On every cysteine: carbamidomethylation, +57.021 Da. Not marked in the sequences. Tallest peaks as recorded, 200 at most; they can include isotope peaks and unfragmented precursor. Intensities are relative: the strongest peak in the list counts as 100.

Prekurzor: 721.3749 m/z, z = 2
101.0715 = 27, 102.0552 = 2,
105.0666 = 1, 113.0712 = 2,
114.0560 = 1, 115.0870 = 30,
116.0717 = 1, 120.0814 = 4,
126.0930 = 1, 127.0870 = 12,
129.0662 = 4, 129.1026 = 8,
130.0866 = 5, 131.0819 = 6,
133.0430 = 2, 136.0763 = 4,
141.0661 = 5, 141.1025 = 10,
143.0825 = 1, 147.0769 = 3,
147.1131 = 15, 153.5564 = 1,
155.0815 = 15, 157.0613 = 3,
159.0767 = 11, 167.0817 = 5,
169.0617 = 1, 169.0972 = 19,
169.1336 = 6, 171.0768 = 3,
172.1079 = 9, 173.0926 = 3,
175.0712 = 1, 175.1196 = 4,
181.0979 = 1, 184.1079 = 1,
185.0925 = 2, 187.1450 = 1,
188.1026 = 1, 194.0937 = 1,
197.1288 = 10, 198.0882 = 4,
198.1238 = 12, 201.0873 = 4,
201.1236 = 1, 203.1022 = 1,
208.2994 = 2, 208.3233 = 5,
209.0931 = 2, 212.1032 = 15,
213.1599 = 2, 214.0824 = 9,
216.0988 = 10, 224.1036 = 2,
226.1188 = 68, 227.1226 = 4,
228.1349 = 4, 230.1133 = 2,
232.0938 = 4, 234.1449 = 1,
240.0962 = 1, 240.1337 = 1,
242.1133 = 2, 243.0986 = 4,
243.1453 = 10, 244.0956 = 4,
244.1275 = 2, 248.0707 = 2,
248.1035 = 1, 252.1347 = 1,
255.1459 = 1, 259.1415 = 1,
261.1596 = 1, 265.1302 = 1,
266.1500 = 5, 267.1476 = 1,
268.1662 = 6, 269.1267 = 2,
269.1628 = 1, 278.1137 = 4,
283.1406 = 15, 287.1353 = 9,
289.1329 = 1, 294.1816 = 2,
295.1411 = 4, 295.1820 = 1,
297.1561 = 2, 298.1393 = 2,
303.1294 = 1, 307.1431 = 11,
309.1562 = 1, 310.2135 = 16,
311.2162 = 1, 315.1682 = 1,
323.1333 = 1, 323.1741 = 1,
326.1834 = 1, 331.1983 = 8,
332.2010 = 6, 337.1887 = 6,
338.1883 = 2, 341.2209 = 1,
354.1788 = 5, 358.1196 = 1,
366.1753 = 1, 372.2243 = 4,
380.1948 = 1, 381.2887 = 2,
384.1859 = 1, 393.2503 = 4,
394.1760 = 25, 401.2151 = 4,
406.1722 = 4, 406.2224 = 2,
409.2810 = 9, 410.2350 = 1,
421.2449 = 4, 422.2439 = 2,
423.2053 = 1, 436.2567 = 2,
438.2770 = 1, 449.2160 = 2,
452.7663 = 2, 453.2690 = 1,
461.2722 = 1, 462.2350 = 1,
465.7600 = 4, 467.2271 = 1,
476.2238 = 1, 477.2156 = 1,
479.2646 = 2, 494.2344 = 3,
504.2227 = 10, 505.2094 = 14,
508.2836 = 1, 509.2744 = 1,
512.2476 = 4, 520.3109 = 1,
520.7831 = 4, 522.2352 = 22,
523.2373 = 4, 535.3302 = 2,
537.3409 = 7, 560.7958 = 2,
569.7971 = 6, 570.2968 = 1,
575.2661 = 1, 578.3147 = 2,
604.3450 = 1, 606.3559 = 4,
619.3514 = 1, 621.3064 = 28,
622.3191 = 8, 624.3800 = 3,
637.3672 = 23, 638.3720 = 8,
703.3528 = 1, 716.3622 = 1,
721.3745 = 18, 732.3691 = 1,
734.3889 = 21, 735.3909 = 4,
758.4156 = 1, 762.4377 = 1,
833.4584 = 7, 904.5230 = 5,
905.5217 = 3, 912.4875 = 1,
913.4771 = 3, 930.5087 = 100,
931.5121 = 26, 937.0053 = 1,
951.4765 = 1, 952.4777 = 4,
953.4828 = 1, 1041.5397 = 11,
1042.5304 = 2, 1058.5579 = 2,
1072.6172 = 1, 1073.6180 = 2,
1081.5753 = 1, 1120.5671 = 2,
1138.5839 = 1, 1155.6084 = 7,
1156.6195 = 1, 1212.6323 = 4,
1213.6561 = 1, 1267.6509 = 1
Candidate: ASAGPQPVLVQSCK
ID confidence: 99%
Next best: none
Chemical formula: C61H104N18O20S | Error: -2.9 ppm | Intensity explained: 65% | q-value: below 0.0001 | Organism: Felis catus | Precursor neutral mass: 1440.735 Da
Fragment annotation:
101.0715  Imm-Q
127.0870  GP-CO internal
129.0662  AG internal
129.1026  y1-H2O
130.0866  y1-NH3
131.0819  a2
133.0430  Imm-C(cam)
141.0661  b2-H2O
147.1131  y1
155.0815  GP internal
159.0767  b2
169.1336  PV-CO internal
188.1026  QS-CO internal
197.1288  PV internal
198.0882  QS-H2O internal
198.1238  PQ-CO internal
212.1032  b3-H2O
213.1599  VL internal
216.0988  QS internal
226.1188  PQ internal
227.1226  PQ internal M+1
228.1349  VQ internal
230.1133  b3
248.0707  SC internal
259.1415  a4
269.1267  b4-H2O
283.1406  GPQ internal
287.1353  b4
289.1329  y2-H2O
297.1561  VQS-H2O internal
307.1431  y2
310.2135  PVL internal
311.2162  PVL internal M+1
315.1682  VQS internal
323.1741  PQP internal
341.2209  LVQ internal
354.1788  AGPQ internal
366.1753  b5-H2O
380.1948  GPQP internal
384.1859  b5
394.1760  y3
409.2810  PVLV internal
422.2439  PQPV internal
465.7600  y8++
494.2344  b6-H2O
504.2227  y4-H2O
505.2094  y4-NH3
512.2476  b6
520.7831  y9-H2O++
522.2352  y4
523.2373  y4 M+1
537.3409  PVLVQ internal
569.7971  y10-NH3++
570.2968  y10-NH3++ M+1
578.3147  y10++
621.3064  y5
721.3745  p++
734.3889  y6
735.3909  y6 M+1
833.4584  y7
913.4771  y8-NH3
930.5087  y8
931.5121  y8 M+1
1041.5397  y9-NH3
1058.5579  y9
1138.5839  y10-NH3
1212.6323  y11
Likely co-fragmented peptide: AEPAPAPAVPPAPQK (2+, m/z 720.90): b2 201.0873, b3 298.1393, y3 372.2243, y6 637.3672, y9 904.5230, y11 1072.6172

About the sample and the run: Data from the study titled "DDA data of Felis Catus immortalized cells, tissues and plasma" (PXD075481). Biological source: Felis catus. Conditions of this sample: material: brain tissue; health: healthy. The proteins had been digested by trypsin. Tandem mass spectra were obtained on Q Exactive HF by means of HCD fragmentation.